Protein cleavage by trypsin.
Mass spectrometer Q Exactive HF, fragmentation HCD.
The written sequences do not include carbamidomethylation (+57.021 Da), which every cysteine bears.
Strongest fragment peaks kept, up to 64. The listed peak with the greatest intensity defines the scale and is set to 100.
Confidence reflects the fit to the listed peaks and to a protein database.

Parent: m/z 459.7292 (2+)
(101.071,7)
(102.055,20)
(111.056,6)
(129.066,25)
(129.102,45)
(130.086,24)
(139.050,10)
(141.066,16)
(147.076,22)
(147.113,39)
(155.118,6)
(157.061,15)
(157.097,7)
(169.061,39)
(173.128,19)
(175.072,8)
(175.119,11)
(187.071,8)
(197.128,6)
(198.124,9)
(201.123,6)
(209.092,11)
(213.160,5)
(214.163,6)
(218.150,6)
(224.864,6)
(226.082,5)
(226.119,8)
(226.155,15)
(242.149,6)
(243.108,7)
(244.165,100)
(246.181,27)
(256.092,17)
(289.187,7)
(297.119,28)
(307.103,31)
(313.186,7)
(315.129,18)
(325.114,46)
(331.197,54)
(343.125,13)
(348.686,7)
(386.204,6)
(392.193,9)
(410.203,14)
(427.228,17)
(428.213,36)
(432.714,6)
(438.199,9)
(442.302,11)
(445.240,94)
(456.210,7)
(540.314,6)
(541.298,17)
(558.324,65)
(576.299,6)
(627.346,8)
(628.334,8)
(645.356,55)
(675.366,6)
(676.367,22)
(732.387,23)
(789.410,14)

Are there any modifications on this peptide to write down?
No reportable modification.

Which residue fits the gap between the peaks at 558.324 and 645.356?
Taking the difference yields 87.032, in agreement with serine (S), residue mass 87.032.

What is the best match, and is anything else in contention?
EGSSLNSPK, 99%

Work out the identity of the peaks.
y1	147.113
y2	244.165
y3	331.197
y4	445.240
y5	558.324
y6	645.356
y7	732.387
y8	789.410
b2	187.071
y1-18	129.102
y1-17	130.086
y2-18	226.155
y3-18	313.186
y4-18	427.228
y4-17	428.213
y5-18	540.314
y5-17	541.298
y6-18	627.346
y6-17	628.334
y8-18(2+)	386.204
b2-18	169.061
b3-18	256.092
b4-18	343.125
b5-18	456.210
a1	102.055
internal-SS-28	147.076
internal-SS-18	157.061
internal-SL-28	173.128
internal-SS	175.072
internal-SL	201.123

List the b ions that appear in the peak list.
b2.

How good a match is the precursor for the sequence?
A theoretical m/z of 459.7300 puts the error at -1.7 ppm.